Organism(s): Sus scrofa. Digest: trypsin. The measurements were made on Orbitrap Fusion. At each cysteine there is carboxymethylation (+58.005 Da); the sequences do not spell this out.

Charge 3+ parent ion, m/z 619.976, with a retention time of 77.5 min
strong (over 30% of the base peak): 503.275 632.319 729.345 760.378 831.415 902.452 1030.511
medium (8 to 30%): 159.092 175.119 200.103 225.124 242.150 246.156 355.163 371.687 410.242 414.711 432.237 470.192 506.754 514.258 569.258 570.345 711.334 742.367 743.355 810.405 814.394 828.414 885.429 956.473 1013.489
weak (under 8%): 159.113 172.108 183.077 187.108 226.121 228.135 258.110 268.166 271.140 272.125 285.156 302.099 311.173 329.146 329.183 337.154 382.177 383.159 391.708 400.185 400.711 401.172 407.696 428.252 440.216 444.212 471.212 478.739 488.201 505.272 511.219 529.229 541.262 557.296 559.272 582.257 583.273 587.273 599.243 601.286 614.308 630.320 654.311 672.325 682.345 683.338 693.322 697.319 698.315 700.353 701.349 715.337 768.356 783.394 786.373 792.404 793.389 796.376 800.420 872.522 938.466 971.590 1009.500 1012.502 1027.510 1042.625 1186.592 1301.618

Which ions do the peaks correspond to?
y1	175.119
y2	246.156
y3	432.237
y4	503.275
y5	632.319
y6	760.378
y7	831.415
y8	902.452
y9	1030.511
y11	1186.592
y12	1301.618
b2	242.150
b3	329.183
b4	428.252
b5	557.296
b6	672.325
b7	729.345
b8	828.414
b9	956.473
b10	1027.510
y6-H2O	742.367
y6-NH3	743.355
y6-H2O(2+)	371.687
y7-NH3	814.394
y7-NH3(2+)	407.696
y8-NH3	885.429
y9-H2O	1012.502
y9-NH3	1013.489
y9-H2O(2+)	506.754
b2-NH3	225.124
b3-H2O	311.173
b4-H2O	410.242
b6-H2O	654.311
b7-H2O	711.334
b8-H2O	810.405
b9-H2O	938.466
b10-H2O	1009.500
a7	701.349
a8	800.420
precursor-NH3(3+)	614.308
int SV-CO	159.113
int QA-CO	172.108
int SV	187.108
int QA	200.103
int VQ	228.135
int QE	258.110
int QAA	271.140
int DGV	272.125
int GVQ	285.156
int EDG	302.099
int AQE	329.146
int DGVQ	400.185
int QSVE	444.212
imm. W	159.092

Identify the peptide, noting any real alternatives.
LQSVEDGVQAAQEAWAR
Certainty: 99%

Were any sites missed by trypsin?
No site was missed.

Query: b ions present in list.
b2, b3, b4, b5, b6, b7, b8, b9 and b10.

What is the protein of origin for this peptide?
Cytoskeleton-associated protein 4 (A0A480YZR2), residues 404 to 420 (other genes whose proteins hold it: 2).